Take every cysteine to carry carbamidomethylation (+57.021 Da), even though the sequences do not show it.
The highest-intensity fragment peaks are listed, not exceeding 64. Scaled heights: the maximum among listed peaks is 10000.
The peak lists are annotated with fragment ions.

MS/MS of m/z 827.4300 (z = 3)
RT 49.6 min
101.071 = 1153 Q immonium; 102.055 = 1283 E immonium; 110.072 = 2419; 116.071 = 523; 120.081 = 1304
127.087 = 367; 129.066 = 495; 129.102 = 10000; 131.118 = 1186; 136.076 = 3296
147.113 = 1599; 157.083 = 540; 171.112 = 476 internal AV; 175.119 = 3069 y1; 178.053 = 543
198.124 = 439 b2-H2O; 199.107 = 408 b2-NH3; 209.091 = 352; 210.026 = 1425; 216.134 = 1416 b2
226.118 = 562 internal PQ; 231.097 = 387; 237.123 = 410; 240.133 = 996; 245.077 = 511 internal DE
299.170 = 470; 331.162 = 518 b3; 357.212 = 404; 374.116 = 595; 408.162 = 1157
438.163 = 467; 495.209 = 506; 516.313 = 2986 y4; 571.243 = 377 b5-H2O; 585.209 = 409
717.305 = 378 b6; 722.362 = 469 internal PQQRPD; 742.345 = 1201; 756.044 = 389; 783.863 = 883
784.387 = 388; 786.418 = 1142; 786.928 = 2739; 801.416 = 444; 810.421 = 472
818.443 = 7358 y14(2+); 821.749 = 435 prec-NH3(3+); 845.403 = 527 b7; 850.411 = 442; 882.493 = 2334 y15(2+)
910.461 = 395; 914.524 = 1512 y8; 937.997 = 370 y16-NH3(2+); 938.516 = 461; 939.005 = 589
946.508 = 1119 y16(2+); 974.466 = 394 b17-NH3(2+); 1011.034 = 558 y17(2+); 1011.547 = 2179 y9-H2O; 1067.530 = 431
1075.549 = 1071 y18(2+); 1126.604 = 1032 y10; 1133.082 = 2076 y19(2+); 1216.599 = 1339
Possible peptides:
- SKDEEQKPQQRPDLAVDVLER (confidence 99%)
Formula: C104H174N32O38 | Precursor mass error: +0.6 ppm | Cleavages seen: 10 of 20 | Source protein: Leukocyte-associated immunoglobulin-like receptor 1 (LAIR1, Q6GTX8) | Location: 199-219 | Observed mass: 2479.268 Da

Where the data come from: In terms of species, the sample is from Homo sapiens. Conditions of this sample: material: peripheral blood mononuclear cells; treatment: inflammatory stimulation; extract: cytoplasmic protein fraction; method: Q Exactive, shotgun LC-MS/MS. enzyme=trypsin. Fragmentation method: HCD.